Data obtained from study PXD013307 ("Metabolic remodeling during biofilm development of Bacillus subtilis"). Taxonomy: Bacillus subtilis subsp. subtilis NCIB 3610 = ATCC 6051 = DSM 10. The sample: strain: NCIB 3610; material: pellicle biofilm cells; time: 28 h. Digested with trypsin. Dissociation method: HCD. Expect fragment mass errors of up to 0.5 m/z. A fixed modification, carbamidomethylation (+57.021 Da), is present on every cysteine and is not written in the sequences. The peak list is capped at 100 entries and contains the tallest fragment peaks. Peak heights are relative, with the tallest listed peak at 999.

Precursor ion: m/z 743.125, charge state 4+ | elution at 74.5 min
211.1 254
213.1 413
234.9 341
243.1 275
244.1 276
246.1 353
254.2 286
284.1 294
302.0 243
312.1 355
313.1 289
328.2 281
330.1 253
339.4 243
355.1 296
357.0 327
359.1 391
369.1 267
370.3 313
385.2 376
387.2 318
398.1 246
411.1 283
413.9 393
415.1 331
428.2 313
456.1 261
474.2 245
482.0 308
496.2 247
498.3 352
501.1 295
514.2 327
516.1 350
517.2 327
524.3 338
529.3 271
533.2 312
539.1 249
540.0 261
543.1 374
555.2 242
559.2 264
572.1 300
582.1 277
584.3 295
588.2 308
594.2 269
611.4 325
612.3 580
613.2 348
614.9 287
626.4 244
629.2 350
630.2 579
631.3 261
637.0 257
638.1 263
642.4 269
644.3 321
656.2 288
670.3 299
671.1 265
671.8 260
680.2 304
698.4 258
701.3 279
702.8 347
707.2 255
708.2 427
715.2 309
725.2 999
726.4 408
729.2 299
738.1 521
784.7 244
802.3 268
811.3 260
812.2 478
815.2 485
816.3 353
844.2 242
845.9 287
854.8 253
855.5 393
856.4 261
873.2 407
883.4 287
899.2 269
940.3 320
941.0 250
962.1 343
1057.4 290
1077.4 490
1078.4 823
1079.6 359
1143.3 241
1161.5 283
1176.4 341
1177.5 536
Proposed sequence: VIDTLGEDFTGLSFANLVDFDALFGHR, probability 99%
Calculated mass: 2968.4607 Da
Share of listed intensity explained: 18%
Bonds covered: 13 of 26
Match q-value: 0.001
Protein match: Phosphopentomutase (drm, P46353)
Protein positions: 268-294
Species: Bacillus subtilis
Observed mass: 2968.471 Da
Peak labels: 1078.4 = b20^2, 738.1 = y13^2, 1077.4 = y9, 815.2 = y7, 213.1 = b2, 312.1 = y2, 516.1 = y4, 629.2 = y5, 1176.4 = y10, 940.3 = y17^2, 411.1 = b4-H2O, 328.2 = b3, 369.1 = y3, 811.3 = y14^2, 854.8 = y15^2, 539.1 = y9^2